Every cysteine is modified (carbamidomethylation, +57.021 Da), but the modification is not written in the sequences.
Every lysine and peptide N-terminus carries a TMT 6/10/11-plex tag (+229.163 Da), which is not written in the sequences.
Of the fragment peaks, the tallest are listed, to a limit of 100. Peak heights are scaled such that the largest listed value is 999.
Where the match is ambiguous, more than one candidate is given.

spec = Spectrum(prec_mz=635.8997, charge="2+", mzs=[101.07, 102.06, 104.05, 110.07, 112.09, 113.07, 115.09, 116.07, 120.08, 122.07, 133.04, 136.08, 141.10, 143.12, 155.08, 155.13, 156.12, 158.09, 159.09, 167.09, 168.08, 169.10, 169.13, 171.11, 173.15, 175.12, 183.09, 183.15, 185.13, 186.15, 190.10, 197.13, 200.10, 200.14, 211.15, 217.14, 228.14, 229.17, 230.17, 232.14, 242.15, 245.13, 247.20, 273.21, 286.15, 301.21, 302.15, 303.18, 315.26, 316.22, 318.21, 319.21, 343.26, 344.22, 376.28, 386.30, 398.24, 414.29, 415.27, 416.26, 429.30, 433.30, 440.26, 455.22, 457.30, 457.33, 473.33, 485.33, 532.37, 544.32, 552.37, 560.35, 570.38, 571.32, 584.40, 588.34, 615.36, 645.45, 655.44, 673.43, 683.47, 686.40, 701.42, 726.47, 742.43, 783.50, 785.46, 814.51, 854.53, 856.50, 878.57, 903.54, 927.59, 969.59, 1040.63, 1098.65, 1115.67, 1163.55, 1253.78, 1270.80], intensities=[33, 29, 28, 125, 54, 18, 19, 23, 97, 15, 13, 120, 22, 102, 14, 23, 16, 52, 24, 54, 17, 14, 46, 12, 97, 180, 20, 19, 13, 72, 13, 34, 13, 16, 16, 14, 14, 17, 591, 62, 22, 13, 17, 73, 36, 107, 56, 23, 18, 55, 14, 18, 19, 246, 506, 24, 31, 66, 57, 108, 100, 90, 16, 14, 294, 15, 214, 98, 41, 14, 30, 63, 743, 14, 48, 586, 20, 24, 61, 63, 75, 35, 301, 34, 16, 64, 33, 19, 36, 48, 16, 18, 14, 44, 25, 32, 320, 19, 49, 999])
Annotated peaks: y1 +K at 376.28, y2 +P at 473.33, y3 +P at 570.38, y4 +I at 683.47, y5 +M at 814.51, y6 +L at 927.59, b1 +N at 344.22, b2 +L at 457.30, b3 +M at 588.34, b4 +I at 701.42, y3-H2O at 552.37, b3-NH3 at 571.32, a1 at 316.22, a2 at 429.30, a3 at 560.35, a4 at 673.43, p at 1270.80, imm. M at 104.05, whole tag at 230.17
Match: NLMIPPK
Estimated probability: 0.99
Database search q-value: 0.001
Taxon: Cupriavidus necator
Observed mass: 1269.785 Da

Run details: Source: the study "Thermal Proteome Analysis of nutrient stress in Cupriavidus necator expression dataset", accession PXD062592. Sample: Cupriavidus necator H16. The sample: strain: H16; material: cells. Protease: trypsin. Which instrument? Q Exactive. Note that fragments of known charge are reported as if singly charged.